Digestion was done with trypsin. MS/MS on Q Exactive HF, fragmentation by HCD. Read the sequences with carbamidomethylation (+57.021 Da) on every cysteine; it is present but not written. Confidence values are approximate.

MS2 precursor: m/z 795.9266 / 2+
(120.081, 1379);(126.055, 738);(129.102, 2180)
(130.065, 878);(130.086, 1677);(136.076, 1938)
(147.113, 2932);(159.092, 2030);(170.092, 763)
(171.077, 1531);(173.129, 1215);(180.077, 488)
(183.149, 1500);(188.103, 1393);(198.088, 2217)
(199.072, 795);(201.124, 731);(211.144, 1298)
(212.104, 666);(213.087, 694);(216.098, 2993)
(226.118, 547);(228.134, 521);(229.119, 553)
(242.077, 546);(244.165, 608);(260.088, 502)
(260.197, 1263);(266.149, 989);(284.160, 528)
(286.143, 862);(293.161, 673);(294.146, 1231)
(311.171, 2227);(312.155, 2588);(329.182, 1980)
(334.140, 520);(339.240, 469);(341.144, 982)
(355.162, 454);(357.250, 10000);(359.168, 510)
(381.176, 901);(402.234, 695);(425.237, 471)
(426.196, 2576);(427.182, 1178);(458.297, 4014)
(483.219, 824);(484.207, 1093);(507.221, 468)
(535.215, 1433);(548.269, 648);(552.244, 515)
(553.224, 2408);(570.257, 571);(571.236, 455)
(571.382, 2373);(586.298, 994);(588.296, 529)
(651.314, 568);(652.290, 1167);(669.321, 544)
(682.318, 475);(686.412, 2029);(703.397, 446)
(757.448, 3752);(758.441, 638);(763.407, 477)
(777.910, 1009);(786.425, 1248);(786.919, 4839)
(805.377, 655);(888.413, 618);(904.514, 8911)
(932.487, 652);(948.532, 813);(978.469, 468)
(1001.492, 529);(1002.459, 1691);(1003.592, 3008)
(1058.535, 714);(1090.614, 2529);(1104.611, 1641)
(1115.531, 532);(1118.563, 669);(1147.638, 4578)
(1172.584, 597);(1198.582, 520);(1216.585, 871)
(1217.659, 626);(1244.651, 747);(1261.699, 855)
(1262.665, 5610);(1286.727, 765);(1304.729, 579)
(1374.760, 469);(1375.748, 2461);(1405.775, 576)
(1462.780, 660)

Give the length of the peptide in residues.
Residue count: 15.

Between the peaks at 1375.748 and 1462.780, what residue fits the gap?
The gap amounts to 87.032; the matching residue is serine (S) at residue mass 87.032.

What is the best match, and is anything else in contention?
1. QSLN[Deamidated]GSVFADITPIK (99%)

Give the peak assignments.
357.250 [y3], 904.514 [y8], 1262.665 [y12], 786.919 [precursor-H2O++], 1147.638 [y11], 458.297 [y4], 757.448 [y7], 1003.592 [y9], 216.098 [b2], 147.113 [y1], 312.155 [b3-NH3], 426.196 [b4-H2O], 1090.614 [y10], 1375.748 [y13], 571.382 [y5], 311.171 [b3-H2O], 198.088 [b2-H2O], 129.102 [y1-H2O], 686.412 [y6], 329.182 [b3], 1002.459 [b10-H2O], 130.086 [y1-NH3], 183.149 [internal-PI-CO], 188.103 [a2], 120.081 [Imm-F], 211.144 [internal-PI], 260.197 [y2], 173.129 [internal-SL-CO], 427.182 [b4-NH3], 484.207 [b5-NH3], 1216.585 [b12-H2O], 286.143 [internal-LN[Deamidated]G], 483.219 [b5-H2O], 199.072 [b2-NH3], 1244.651 [y12-H2O], 201.124 [internal-SL], 1462.780 [y14], 888.413 [b9-NH3], 570.257 [b6-H2O], 229.119 [internal-LN[Deamidated]], 242.077 [internal-N[Deamidated]GS-H2O], 669.321 [b7-H2O], 1115.531 [b11-H2O], 334.140 [internal-FAD], 260.088 [internal-N[Deamidated]GS], 339.240 [y3-H2O], 571.236 [b6-NH3]

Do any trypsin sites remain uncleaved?
None were missed.